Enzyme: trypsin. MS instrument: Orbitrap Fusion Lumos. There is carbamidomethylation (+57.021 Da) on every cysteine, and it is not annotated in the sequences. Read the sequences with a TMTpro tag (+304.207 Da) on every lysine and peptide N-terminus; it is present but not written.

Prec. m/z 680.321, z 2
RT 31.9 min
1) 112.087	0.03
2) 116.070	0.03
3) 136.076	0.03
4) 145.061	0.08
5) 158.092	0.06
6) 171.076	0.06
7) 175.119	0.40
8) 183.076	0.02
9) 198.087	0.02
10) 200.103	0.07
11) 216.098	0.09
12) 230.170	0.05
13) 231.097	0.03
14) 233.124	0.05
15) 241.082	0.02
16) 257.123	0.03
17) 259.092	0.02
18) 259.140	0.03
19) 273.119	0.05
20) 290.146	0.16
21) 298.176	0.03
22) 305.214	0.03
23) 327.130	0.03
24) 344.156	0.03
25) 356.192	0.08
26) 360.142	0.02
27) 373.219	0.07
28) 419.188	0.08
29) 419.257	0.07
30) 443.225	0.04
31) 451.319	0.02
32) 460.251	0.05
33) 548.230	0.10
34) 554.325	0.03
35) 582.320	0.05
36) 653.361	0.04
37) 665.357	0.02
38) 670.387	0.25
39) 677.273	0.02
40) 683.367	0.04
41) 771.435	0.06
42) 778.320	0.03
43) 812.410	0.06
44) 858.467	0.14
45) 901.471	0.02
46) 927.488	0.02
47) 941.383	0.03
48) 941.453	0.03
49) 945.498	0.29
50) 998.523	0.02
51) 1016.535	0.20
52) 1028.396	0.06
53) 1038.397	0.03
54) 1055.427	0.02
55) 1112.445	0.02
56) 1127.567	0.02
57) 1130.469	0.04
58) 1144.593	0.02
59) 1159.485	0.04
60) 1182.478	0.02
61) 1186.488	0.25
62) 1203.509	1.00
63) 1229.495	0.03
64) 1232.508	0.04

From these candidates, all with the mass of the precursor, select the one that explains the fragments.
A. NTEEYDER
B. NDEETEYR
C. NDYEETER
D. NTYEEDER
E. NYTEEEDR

Answer: E (NYTEEEDR).

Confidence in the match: firm
Peak annotations:
R-17 immonium 112.087
Y immonium 136.076
y(1)-17 158.092
y(1) 175.119
y(2)-17 273.119
y(2) 290.146
cleaved tag 305.214
internal TEE 360.142
y(3) 419.188
b(1) 419.257
y(4) 548.230
a(2) 554.325
b(2) 582.320
b(3)-18 665.357
y(5) 677.273
b(3) 683.367
y(6) 778.320
b(4) 812.410
y(7) 941.383
b(5) 941.453